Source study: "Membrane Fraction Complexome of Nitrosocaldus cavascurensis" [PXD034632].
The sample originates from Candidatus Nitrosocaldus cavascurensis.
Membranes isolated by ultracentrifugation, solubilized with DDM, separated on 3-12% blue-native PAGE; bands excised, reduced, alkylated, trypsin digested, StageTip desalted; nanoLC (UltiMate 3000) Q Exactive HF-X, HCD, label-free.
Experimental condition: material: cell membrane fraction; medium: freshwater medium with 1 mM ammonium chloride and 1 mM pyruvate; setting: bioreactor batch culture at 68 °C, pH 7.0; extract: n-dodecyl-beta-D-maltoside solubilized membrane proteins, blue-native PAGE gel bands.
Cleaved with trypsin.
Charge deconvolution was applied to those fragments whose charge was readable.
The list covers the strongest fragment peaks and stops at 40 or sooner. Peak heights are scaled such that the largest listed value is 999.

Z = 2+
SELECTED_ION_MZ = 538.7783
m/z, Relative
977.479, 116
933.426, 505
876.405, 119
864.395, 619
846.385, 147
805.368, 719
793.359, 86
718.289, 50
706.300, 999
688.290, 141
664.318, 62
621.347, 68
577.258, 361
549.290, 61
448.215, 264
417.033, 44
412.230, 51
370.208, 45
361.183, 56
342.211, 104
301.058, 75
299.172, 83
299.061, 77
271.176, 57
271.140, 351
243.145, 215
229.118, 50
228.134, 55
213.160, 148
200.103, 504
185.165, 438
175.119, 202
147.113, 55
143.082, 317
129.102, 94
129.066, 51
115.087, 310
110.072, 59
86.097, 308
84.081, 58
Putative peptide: VIAEDHAGHK
Confidence: almost certain
Modifications: none | Elemental formula: C46H73N15O15 | Intensity explained: 28% | Bond coverage: 7 of 9 | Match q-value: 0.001 | Organism: Candidatus Nitrosocaldus | Measured neutral mass: 1075.542 Da | Specificity: one end was not made by the enzyme | Residues whose order the peaks leave open: A7-H9
Fragment assignments: 147.113: y1 +K; 412.230: y4 +AGH; 549.290: y5 +H; 664.318: y6 +D; 793.359: y7 +E; 864.395: y8 +A; 977.479: y9 +I; 213.160: b2 +VI; 129.102: y1-H2O; 846.385: y8-H2O; 185.165: a2; 84.081: immonium K-NH3; 86.097: immonium L/I; 110.072: immonium H